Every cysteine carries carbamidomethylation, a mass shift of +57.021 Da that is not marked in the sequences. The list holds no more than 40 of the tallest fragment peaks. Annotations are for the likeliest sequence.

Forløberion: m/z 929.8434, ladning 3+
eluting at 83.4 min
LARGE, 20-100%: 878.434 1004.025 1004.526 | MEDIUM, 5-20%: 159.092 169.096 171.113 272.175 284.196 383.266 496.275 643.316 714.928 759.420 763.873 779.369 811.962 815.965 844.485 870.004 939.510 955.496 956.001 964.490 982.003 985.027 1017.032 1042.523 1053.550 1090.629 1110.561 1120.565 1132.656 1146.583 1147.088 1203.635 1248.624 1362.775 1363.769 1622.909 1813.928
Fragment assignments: b2 at 171.113, b3 at 284.196, b4 at 383.266, y7 at 759.420, y17++ at 955.496, y17++ 13C at 956.001, y18++ at 1004.025, y18++ 13C at 1004.526, y19++ at 1053.550, y10 at 1132.656, y21++ at 1146.583, y21++ 13C at 1147.088
Putative IDs:
- GLIVLGEVPPPEHTTDLFLPLSSEVK	90%
Modifications: none
Elemental formula: C129H207N29O39
Calculated mass: 2786.5106 Da
Error: -0.8 ppm
Share of listed intensity explained: 52%
Protein match: KAT8 regulatory NSL complex subunit 1 (KANSL1, Q7Z3B3)
Residues: 478-503
Neutral mass: 2786.508 Da
Order not fixed by the main ion series: G1-L2, G6-E7, P10-D16, L17-L19, P20-K26

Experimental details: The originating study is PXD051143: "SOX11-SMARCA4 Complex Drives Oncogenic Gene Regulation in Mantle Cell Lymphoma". Biological source: Homo sapiens. The digesting enzyme was trypsin. Precursors were fragmented using HCD; instrument: Orbitrap Fusion Lumos.